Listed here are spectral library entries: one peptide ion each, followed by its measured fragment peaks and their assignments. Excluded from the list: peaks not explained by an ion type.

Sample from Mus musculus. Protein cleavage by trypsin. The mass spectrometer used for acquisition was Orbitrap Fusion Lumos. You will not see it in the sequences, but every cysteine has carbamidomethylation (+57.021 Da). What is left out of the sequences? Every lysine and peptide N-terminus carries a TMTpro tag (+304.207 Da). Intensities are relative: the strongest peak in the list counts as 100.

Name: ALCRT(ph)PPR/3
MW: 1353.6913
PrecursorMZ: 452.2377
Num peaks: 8
175.119 59 y1
272.172 18 y2
305.215 47 cleaved tag
369.225 100 y3
376.252 47 b1
489.336 27 b2
805.468 16 b4
888.505 54 b5-H3PO4
Reliability: 0.99

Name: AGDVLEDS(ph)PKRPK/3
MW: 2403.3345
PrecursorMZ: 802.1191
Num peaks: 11
305.214 42 cleaved tag
376.251 19 b1
451.319 29 y1
548.299 50 b3
548.372 40 y2
647.367 20 b4
1004.520 32 b7
1073.540 41 b8-H3PO4
1233.827 100 y5
1302.848 33 y6-H3PO4
1759.071 18 y10-H3PO4
Reliability: 0.99

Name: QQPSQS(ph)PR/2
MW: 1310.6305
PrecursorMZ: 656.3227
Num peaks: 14
175.119 17 y1
255.145 9 y2-NH3
272.172 100 y2
305.214 5 cleaved tag
341.193 5 y3-H3PO4
405.278 6 a1
433.273 29 b1
533.337 7 a2
561.332 46 b2
653.337 23 y6-H3PO4
745.416 10 b4
781.395 10 y7-H3PO4
873.474 8 b5
942.495 37 b6-H3PO4
Reliability: 0.99